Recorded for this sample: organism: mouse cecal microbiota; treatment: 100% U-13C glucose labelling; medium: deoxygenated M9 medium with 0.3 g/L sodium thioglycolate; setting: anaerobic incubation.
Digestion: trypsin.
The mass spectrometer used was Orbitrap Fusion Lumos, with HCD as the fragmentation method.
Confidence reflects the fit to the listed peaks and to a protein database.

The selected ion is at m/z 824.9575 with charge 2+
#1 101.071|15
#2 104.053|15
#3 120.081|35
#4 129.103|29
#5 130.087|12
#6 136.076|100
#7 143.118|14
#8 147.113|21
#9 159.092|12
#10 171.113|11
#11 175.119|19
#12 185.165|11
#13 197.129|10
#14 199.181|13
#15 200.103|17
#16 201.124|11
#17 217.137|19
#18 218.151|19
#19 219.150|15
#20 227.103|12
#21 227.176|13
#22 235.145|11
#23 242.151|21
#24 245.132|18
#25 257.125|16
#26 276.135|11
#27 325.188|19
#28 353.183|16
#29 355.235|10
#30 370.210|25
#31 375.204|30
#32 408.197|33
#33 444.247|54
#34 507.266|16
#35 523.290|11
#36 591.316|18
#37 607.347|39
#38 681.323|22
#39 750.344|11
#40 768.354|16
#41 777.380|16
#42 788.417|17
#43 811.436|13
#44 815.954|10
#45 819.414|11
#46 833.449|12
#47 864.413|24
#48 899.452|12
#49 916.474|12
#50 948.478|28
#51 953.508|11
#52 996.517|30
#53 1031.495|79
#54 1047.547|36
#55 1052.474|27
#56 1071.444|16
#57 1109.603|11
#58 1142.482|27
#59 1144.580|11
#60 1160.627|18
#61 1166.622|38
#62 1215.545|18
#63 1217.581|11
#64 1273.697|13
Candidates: {"QAGLIGLGGAGFPTYVK": "99%"}
Modified residues: none
Elemental formula: C77H121N19O21
Mass error: +1.2 ppm
Backbone bonds with an ion: 9 of 16
Labelled peaks: 147.113 (y1); 607.347 (y5); 811.436 (y7); 996.517 (y10); 1109.603 (y11); 1166.622 (y12); 200.103 (b2); 257.125 (b3); 370.210 (b4); 129.103 (y1-H2O); 130.087 (y1-NH3); 353.183 (b4-NH3); 523.290 (b6-NH3); 101.071 (a1); 815.954 (parent-H2O++); 242.151 (AGL internal); 276.135 (AGF internal); 355.235 (AGLI internal); 120.081 (immonium F); 136.076 (immonium Y)